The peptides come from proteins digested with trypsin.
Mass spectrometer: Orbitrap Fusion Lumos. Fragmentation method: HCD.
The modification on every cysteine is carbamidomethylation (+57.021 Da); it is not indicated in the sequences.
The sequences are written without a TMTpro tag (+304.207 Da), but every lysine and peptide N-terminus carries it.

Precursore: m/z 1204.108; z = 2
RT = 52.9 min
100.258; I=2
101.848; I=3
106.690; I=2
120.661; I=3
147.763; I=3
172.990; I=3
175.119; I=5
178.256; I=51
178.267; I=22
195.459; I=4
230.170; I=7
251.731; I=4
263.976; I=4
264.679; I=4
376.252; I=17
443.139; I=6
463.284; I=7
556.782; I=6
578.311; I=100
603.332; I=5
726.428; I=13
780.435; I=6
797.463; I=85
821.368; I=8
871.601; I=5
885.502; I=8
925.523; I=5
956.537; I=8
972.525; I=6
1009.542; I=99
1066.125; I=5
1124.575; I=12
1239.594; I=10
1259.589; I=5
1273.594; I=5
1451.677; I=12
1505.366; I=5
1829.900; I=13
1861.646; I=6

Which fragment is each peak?
175.119,y1
376.252,b1
443.139,PDDD internal
463.284,b2
578.311,b3
726.428,y7
780.435,y8-NH3
797.463,y8
885.502,b6
956.537,b7
1009.542,y10
1124.575,y11
1239.594,y12
1451.677,y14
1829.900,y18

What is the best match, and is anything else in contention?
ASDPPLAPDDDPDAPAAQLAR, very high, 99%

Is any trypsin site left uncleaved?
No, none.

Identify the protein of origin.
ProSAAS (Pcsk1n, Q9QXV0), residues 118 to 138.